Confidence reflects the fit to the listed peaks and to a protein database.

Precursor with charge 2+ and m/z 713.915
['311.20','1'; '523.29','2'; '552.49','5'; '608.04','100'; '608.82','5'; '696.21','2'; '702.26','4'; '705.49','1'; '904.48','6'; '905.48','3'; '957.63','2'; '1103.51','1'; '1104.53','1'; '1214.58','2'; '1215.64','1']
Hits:
1. LVPNVPFQMLLR - 60%
Fragment matches: 523.29 = b5, 608.04 = y10 2+, 904.48 = y7, 905.48 = y7 M+1

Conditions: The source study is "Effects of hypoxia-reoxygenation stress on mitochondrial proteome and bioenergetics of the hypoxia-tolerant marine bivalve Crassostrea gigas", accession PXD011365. The sample analysed here came from Magallana gigas. Recorded for this sample: material: gill mitochondria; extract: phosphoprotein-enriched mitochondrial proteins. Proteins were cut into peptides with trypsin. Low-resolution MS/MS; allow 0.5 m/z on fragment masses.